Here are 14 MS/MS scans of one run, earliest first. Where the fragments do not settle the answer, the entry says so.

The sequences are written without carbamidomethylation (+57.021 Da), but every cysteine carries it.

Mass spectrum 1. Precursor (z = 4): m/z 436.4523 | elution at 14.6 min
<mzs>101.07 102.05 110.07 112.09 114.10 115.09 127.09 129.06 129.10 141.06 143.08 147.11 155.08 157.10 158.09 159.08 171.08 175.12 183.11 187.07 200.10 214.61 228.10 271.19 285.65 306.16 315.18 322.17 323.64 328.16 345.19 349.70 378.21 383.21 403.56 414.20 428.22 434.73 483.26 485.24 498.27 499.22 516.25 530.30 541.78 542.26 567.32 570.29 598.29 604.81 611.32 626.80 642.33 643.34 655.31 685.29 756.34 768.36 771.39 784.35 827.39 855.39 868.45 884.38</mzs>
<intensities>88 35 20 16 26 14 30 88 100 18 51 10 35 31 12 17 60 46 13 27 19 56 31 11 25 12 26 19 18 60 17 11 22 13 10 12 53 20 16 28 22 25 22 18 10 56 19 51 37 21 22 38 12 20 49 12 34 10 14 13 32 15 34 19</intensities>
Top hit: QQQDTCNSGIADIHR [0.60]; or another sequence or form [0.40]
Measured neutral mass: 1741.780 Da
Fragment annotation:
a1 101.07
y1 175.12
y8 868.45
y5 611.32
y8(2+) 434.73
H immonium 110.07
R-17 immonium 112.09
y5(2+) 306.16
y1-17 158.09

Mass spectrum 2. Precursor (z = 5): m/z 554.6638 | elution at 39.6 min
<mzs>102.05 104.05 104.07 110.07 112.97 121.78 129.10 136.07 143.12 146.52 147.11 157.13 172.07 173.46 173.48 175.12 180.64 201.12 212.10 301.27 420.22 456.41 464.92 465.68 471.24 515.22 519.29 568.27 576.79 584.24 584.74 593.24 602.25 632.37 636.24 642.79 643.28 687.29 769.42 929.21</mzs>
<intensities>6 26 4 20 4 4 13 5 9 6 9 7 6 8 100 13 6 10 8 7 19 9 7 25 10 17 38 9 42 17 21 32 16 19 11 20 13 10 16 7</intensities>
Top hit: TMHGHDHNVSSVAIMPNGDHIVSASR [0.90]
PTMs: none; Chemical formula: C114H181N39O38S2; Monoisotopic mass: 2768.2871 Da; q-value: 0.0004; Organism: Homo sapiens; Measured neutral mass: 2768.283 Da; Order not shown by the fragments: T1-N8, V12-A13, I14-M15, P16-N17, G18-D19, S23-S25
Fragment annotation:
y11(2+) 576.79
y5 519.29
b11-18(2+) 593.24
M immonium 104.05
b8(2+) 465.68
H immonium 110.07
b12-18(2+) 642.79
y4 420.22
y6 632.37
b9(2+) 515.22
b11(2+) 602.25
y7 769.42
y1 175.12
b12-17(2+) 643.28
y9(2+) 471.24
b13(2+) 687.29
y11-17(2+) 568.27
int. PN 212.10

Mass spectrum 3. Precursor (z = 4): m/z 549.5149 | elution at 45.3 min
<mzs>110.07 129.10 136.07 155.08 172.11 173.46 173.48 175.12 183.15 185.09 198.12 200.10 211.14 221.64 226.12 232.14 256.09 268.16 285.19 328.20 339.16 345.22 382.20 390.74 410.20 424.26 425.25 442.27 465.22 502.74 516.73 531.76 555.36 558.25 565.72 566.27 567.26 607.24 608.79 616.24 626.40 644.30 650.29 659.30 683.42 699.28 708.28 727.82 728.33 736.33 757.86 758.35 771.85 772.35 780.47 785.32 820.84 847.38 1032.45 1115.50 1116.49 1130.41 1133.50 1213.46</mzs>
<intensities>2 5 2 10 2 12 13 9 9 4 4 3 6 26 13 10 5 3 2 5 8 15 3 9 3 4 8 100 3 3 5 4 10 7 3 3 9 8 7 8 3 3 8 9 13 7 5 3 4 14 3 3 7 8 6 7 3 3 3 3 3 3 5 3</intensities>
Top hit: KDVVIQDDDVECTM(+15.99)VEKR [0.60]; or another sequence or form [0.40]
Measured neutral mass: 2194.030 Da
Fragment annotation:
b4 442.27
b4(2+) 221.64
b2-18 226.12
b6 683.42
b5 555.36
y1 175.12
b4-17 425.25
b4-18 424.26
y13(2+) 820.84
b3(2+) 172.11

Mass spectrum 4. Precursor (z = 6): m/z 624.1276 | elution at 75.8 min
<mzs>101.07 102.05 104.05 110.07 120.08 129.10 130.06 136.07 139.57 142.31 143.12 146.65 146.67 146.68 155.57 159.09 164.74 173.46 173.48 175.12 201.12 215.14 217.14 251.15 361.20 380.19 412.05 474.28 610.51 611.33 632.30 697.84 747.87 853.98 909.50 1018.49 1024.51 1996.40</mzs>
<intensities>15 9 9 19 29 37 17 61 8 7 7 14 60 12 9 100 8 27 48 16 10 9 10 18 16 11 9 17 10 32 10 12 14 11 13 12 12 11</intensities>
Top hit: IHEDKHYPCTLVGTWNTWYGEQDQAVHLWR [0.90]
PTMs: only the fixed ones; Chemical formula: C170H239N47O48S; Monoisotopic mass: 3738.7426 Da; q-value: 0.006; Organism: Homo sapiens; Measured neutral mass: 3738.722 Da; Order not shown by the fragments: I1-H2, D4-L11, V12-D23, Q24-V26
Fragment annotation:
W immonium 159.09
Y immonium 136.07
y4 611.33
H immonium 110.07
b2 251.15
y3 474.28
y1 175.12
y2 361.20
Q immonium 101.07
y7 909.50
b11(2+) 697.84
b3 380.19
y10-18(2+) 632.30
int. TL 215.14
E immonium 102.05

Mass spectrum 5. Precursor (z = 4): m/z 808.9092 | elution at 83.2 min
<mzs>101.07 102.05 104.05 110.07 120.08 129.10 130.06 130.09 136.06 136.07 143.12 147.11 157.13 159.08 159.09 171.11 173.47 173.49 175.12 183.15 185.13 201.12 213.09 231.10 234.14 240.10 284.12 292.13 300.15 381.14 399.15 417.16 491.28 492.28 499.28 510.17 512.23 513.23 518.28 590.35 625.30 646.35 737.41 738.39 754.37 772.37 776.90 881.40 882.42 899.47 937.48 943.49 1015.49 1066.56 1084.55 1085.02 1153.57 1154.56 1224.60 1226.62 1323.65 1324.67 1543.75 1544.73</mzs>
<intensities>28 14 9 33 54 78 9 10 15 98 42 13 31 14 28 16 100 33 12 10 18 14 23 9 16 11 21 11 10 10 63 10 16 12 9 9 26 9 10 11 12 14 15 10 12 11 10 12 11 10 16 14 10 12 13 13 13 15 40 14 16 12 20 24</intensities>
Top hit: IADKAFYQQPDADIIGYVASEEAFVKESK [0.99]
PTMs: none; Chemical formula: C147H222N34O48; Monoisotopic mass: 3231.5976 Da; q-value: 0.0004; Organism: Homo sapiens; Measured neutral mass: 3231.608 Da; Order not shown by the fragments: I1-A2, K4-A5, Y7-Q8, P10-I15, G16-Y17, S20-A23, K26-E27
Fragment annotation:
Y immonium 136.07
y1-18 129.10
int. PDAD 399.15
F immonium 120.08
y11 1224.60
a2 157.13
Q immonium 101.07
int. PDADI 512.23
int. PDA 284.12
y14 1543.75
b2 185.13
y2 234.14
b8 937.48
y4 491.28
y12 1323.65
y6 737.41
b6 646.35
E immonium 102.05
y1 147.11
y20(2+) 1084.55
y10 1153.57
y5 590.35
y14(2+) 772.37
int. ASEE 417.16
y1-17 130.09
b3 300.15
b5 499.28

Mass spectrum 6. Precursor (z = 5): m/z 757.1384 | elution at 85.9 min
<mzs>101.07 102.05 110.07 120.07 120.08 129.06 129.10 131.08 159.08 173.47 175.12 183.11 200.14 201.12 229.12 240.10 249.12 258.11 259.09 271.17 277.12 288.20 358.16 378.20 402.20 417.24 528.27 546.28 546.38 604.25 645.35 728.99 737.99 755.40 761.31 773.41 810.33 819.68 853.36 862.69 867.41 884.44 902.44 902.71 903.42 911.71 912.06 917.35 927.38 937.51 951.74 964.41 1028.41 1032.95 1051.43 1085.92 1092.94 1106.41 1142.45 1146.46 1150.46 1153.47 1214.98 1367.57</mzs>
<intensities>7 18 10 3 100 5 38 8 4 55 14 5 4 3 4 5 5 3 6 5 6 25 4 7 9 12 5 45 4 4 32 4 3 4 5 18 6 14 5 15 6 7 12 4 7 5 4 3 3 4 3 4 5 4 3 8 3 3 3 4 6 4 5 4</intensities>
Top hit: SAKDSDDEEEVVHVDRDHFMDEFFEQVEEIR [0.90]
PTMs: none; Chemical formula: C161H237N43O61S; Monoisotopic mass: 3780.6486 Da; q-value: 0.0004; Organism: Homo sapiens; Measured neutral mass: 3780.656 Da; Order not shown by the fragments: S1-A2, K3-D4, S5-D6, D7-E10, V11-D21, F24-E25
Fragment annotation:
F immonium 120.08
y4 546.28
y5 645.35
y2 288.20
y6 773.41
E immonium 102.05
b22(3+) 862.69
b21(3+) 819.68
y1 175.12
y3 417.24
H immonium 110.07
b4 402.20
a2 131.08
y6-18(2+) 378.20
Q immonium 101.07
y7-18 884.44
int. EE 259.09
int. EF 277.12
y4-18 528.27
int. EQ-18 240.10
y2-17 271.17
int. EF-28 249.12
b23(3+) 911.71
b2 159.08
int. AK 200.14
y6-18 755.40
int. EEV 358.16
b6 604.25
int. EV 229.12
b10 1106.41
int. EV-28 201.12
int. EQ 258.11

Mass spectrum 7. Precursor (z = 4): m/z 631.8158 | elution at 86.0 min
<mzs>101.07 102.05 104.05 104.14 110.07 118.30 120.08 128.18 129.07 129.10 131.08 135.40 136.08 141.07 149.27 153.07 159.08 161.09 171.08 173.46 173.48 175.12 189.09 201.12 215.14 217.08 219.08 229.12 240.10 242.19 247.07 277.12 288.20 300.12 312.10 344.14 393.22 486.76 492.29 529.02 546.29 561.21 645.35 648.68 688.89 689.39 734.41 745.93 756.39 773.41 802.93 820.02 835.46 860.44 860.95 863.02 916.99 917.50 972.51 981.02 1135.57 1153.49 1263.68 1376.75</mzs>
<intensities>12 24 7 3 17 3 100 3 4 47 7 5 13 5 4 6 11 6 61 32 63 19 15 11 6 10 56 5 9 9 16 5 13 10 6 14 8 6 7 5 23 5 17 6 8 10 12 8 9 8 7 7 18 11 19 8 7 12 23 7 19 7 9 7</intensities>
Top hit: DMTSEQLDDILKYHTEIVFAR [0.99]
PTMs: none; Chemical formula: C111H174N28O37S; Monoisotopic mass: 2523.2315 Da; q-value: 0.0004; Organism: Homo sapiens; Measured neutral mass: 2523.234 Da; Order not shown by the fragments: D1-M2, T3-E5, D9-I10, E16-I17, F19-A20
Fragment annotation:
F immonium 120.08
int. TS-18 171.08
a2 219.08
E immonium 102.05
y8 972.51
y1 175.12
y14(2+)+i 860.95
y9 1135.57
y7 835.46
H immonium 110.07
b2 247.07
int. TS 189.09
int. LDD 344.14
Y immonium 136.08
y6 734.41
Q immonium 101.07
y15(2+)+i 917.50
int. LD-28 201.12
y14(2+) 860.44
y11(2+)+i 689.39
int. SE 217.08
int. LK 242.19
y10 1263.68
y3 393.22
y11(2+) 688.89
M immonium 104.05
y16(2+) 981.02
y15(2+) 916.99
y4 492.29
y13(2+) 802.93
y11 1376.75
int. TS-28 161.09
y8(2+) 486.76
int. LD 229.12

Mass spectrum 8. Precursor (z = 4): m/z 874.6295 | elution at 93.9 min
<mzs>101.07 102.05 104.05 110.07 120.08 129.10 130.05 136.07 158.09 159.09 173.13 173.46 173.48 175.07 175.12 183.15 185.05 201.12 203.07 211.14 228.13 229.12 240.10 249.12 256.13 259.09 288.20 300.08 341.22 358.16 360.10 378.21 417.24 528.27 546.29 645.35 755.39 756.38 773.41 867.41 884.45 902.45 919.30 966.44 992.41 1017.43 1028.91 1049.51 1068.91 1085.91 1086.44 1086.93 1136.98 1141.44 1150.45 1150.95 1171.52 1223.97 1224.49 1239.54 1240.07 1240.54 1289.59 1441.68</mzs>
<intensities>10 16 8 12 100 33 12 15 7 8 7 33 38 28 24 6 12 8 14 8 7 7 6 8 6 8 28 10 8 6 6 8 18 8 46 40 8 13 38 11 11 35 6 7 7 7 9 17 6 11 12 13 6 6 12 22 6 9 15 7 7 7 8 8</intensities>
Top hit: DSDDEEEVVHVDRDHFMDEFFEQVEEIR [0.90]
PTMs: none; Chemical formula: C149H215N39O57S; Monoisotopic mass: 3494.4845 Da; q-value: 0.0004; Organism: Homo sapiens; Measured neutral mass: 3494.489 Da; Order not shown by the fragments: D1-S2, D3-V8, H10-D18
Fragment annotation:
F immonium 120.08
y4 546.29
y5 645.35
y6 773.41
y7 902.45
a2 175.07
y2 288.20
y1 175.12
b19(2+)+i 1150.95
y3 417.24
y8 1049.51
E immonium 102.05
b2 203.07
y6-17 756.38
H immonium 110.07
b19(2+) 1150.45
b2-18 185.05
b18(2+) 1085.91
y7-18 884.45
b3-18 300.08
Q immonium 101.07
b20(2+) 1223.97
y6-18(2+) 378.21
y6-18 755.39
y4-18 528.27
int. EE 259.09
M immonium 104.05
int. EV-28 201.12
int. QV 228.13
int. EV 229.12
y19(2+) 1239.54
y1-17 158.09
b19-18(2+) 1141.44
b8 919.30
int. DDE 360.10

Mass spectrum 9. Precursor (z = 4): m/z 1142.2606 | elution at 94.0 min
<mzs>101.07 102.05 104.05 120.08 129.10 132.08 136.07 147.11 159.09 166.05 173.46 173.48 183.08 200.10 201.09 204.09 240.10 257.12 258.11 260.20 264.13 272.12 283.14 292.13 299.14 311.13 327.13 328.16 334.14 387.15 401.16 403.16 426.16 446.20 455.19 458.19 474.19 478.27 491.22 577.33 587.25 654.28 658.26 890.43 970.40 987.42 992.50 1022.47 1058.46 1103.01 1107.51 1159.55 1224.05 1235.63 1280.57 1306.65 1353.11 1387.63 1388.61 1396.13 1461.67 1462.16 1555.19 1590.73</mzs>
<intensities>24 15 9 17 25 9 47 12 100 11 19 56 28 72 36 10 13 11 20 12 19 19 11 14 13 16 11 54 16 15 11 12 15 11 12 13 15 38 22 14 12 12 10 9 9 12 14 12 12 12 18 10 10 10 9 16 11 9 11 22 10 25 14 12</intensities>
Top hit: AQQYYFDAAEAEAWMSEQELYMMSEEKAKDEQSAVSMLK [0.99]
PTMs: none; Chemical formula: C198H297N47O69S4; Monoisotopic mass: 4565.0059 Da; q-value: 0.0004; Organism: Homo sapiens; Measured neutral mass: 4565.013 Da; Order not shown by the fragments: A1-Q2, F6-A8, E10-W14, S16-Q18, Y21-M23, S24-K27, E31-A34, S36-M37
Fragment annotation:
W immonium 159.09
b2 200.10
b3 328.16
Y immonium 136.07
y4 478.27
int. AE 201.09
b2-17 183.08
y1-18 129.10
Q immonium 101.07
b4 491.22
y24(2+) 1396.13
int. EQ 258.11
int. AAE 272.12
int. QY-28 264.13
y10 1107.51
F immonium 120.08
y12 1306.65
int. FDA 334.14
b3-17 311.13
int. YFD 426.16
E immonium 102.05
b4-17 474.19
y5 577.33
int. QY 292.13
y9 992.50
int. YY-28 299.14
int. EQ-18 240.10
b9 1058.46
y19(2+) 1103.01
y1 147.11
y2 260.20
b5 654.28
int. QYY 455.19
b8 987.42
int. YY 327.13
int. QQ 257.12
int. AEAE 401.16
y11 1235.63
y25(2+) 1461.67
y21(2+) 1224.05
y20(2+) 1159.55
y16(2+) 890.43
b8-17 970.40
y24-17(2+) 1387.63
M immonium 104.05

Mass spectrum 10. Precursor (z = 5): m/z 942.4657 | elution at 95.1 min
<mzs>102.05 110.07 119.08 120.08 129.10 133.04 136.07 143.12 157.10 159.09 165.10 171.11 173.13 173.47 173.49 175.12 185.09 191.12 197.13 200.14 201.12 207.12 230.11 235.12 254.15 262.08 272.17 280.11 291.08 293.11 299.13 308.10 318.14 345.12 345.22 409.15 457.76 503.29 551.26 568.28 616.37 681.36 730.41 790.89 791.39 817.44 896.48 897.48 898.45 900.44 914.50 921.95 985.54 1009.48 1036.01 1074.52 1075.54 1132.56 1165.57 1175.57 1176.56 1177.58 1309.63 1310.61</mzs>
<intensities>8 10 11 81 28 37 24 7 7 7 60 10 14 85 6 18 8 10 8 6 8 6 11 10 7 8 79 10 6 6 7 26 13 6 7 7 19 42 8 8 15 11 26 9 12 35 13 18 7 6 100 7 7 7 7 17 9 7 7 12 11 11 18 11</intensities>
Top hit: FCTGLTQIETLFKSKDYEFMWNPHLGYILTCPSNLGTGLR [0.90]
PTMs: only the fixed ones; Chemical formula: C214H323N53O61S3; Monoisotopic mass: 4707.2964 Da; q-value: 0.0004; Organism: Homo sapiens; Measured neutral mass: 4707.292 Da; Order not shown by the fragments: F1-C2, G4-L29, G36-T37, G38-L39
Fragment annotation:
y9 914.50
F immonium 120.08
y5 503.29
C(cam) immonium 133.04
y8 817.44
y7 730.41
b2 308.10
Y immonium 136.07
y9(2+) 457.76
y1 175.12
y9-17 897.48
y10 1074.52
y6 616.37
y9-18 896.48
y11 1175.57
int. TQ 230.11
int. PHLGYI 681.36
int. PH 235.12
int. GL 171.11
a2 280.11
H immonium 110.07
int. PHLGY 568.28
int. CT 262.08
int. PS 185.09
E immonium 102.05
y3 345.22
W immonium 159.09
int. GL-28 143.12
b3 409.15
int. PSN 299.13
int. PS-28 157.10
int. CPS 345.12
int. PH-28 207.12
int. YE 293.11

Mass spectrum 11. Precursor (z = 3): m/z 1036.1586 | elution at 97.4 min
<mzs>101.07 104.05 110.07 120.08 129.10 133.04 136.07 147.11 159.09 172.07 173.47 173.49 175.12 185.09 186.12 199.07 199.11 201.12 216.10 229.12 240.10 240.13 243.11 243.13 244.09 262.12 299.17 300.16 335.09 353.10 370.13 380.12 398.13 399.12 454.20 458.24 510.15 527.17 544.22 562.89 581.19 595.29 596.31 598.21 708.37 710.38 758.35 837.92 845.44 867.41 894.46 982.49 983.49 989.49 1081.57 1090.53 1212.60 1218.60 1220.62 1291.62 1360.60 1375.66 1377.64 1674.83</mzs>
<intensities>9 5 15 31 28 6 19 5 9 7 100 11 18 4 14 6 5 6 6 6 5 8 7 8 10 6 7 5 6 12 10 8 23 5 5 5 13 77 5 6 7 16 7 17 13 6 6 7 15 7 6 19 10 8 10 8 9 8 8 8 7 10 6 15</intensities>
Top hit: (-17.03)-QDGNEAVGGFFSQIGQLYMVHHLWAYR [0.90]
PTMs: cyclisation to pyroglutamate on the N-terminus; Chemical formula: C143H200N38O39S; Monoisotopic mass: 3105.4556 Da; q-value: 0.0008; Organism: Homo sapiens; Measured neutral mass: 3105.454 Da; Order not shown by the fragments: Q1-N4, V7-L17, W24-Y26
Fragment annotation:
b5 527.17
F immonium 120.08
b4 398.13
Y immonium 136.07
y7 982.49
y1 175.12
b6 598.21
y4 595.29
y6 845.44
H immonium 110.07
y5 708.37
b5-17 510.15
a4 370.13
y10 1375.66
y8 1081.57
int. NE 244.09
y9 1212.60
Q immonium 101.07
W immonium 159.09
b4-18 380.12
int. GN 172.07
b6-17 581.19
int. QIG 299.17
int. SQ 216.10
a2 199.07
int. GGF 262.12
M immonium 104.05

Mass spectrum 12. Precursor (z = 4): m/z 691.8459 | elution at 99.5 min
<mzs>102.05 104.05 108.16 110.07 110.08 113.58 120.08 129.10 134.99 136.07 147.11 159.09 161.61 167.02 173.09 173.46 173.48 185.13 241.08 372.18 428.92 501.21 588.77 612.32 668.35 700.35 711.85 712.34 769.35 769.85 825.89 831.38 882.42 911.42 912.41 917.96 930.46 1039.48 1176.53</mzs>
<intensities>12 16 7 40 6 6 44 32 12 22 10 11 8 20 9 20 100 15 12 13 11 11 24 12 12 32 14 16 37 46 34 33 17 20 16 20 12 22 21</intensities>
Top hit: (+42.01)-SELEKAMVALIDVFHQYSGREGDK [0.99]
PTMs: acetylation on the N-terminus; Chemical formula: C121H190N32O40S; Monoisotopic mass: 2763.3538 Da; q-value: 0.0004; Organism: Homo sapiens; Measured neutral mass: 2763.354 Da; Order not shown by the fragments: S1-L3, E4-A6, V13-F14, Y17-D23
Fragment annotation:
y13(2+)+i 769.85
F immonium 120.08
H immonium 110.07
y13(2+) 769.35
y14(2+) 825.89
b7 831.38
y1-18 129.10
b6 700.35
y10(2+) 588.77
y9 1039.48
Y immonium 136.07
y10 1176.53
y16(2+) 917.96
y8 911.42
y15(2+) 882.42
M immonium 104.05
int. AL 185.13
y12(2+) 711.85
b3 372.18
y16(3+) 612.32
b2-18 241.08
b8 930.46
a1 102.05
y1 147.11

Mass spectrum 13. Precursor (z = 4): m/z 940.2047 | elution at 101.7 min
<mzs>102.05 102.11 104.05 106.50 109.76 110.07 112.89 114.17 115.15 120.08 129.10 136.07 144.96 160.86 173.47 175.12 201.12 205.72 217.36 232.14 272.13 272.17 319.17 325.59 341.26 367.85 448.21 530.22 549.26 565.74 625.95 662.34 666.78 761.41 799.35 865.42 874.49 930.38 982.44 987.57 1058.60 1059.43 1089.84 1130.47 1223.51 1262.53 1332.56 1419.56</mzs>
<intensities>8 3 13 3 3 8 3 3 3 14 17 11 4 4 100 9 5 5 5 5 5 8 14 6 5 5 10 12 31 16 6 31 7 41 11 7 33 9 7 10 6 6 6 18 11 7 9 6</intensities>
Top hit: ASSHSTDLMEAMAMGSVEASYKCLAAALIVLTESGR [0.90]
PTMs: only the fixed ones; Chemical formula: C157H261N43O55S4; Monoisotopic mass: 3756.7831 Da; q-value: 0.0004; Organism: Homo sapiens; Measured neutral mass: 3756.790 Da; Order not shown by the fragments: A1-L8, M12-A13, M14-A26
Fragment annotation:
y7 761.41
y8 874.49
y6 662.34
y5 549.26
b11 1130.47
b11(2+) 565.74
y3 319.17
M immonium 104.05
b10(2+) 530.22
Y immonium 136.07
b8 799.35
y9 987.57
y4 448.21
y1 175.12
b13 1332.56
b9 930.38
H immonium 110.07
E immonium 102.05
b13(2+) 666.78
b10 1059.43
y10 1058.60
y2 232.14

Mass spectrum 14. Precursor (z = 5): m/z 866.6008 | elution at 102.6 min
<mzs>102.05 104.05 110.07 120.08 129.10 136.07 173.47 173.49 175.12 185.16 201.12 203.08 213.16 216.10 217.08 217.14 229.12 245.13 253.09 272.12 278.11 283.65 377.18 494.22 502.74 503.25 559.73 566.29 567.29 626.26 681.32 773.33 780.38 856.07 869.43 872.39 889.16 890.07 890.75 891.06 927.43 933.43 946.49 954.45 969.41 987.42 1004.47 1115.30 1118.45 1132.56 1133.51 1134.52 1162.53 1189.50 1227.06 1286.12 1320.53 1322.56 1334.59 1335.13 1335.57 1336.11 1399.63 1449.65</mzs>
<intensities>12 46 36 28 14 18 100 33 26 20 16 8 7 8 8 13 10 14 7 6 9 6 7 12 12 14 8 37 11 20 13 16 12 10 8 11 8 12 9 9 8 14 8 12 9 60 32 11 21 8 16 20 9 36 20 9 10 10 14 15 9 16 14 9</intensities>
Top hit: ELHDMFVDMAMLVESQGEMIDRIEYNVEHSVDYVER [0.90]
PTMs: none; Chemical formula: C186H286N48O63S4; Monoisotopic mass: 4327.9534 Da; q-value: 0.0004; Organism: Homo sapiens; Measured neutral mass: 4327.968 Da; Order not shown by the fragments: E1-M5, L12-E14, S15-Q16, G17-D21, R22-V27, H29-S30, Y33-E35
Fragment annotation:
b8 987.42
M immonium 104.05
y4 566.29
b10 1189.50
H immonium 110.07
y8 1004.47
F immonium 120.08
y1 175.12
b9 1118.45
y20(2+) 1227.06
int. LV-28 185.16
b5 626.26
y9+i 1134.52
Y immonium 136.07
y9 1133.51
b6 773.33
int. VE-28 201.12
y22(2+) 1334.59
int. ML 245.13
y8(2+)+i 503.25
y5 681.32
int. ML-28 217.14
y8(2+) 502.74
a1 102.05
b8(2+) 494.22
y6 780.38
y22(3+) 890.07
y15(2+) 954.45
b7 872.39
int. VE 229.12
b11 1320.53
b8-18 969.41
int. YN 278.11
int. ES 217.08
b9(2+) 559.73
int. MA 203.08
int. SQ 216.10
int. HD 253.09
int. LV 213.16
int. YNV 377.18
y4(2+) 283.65

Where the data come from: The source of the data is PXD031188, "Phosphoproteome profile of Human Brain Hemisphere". Species of origin: Homo sapiens. The sample: material: brain, cerebellar vermis; hemisphere: left; extract: TiO2 phosphopeptide enrichment. Cleaved with trypsin. Acquired on Orbitrap Fusion with HCD.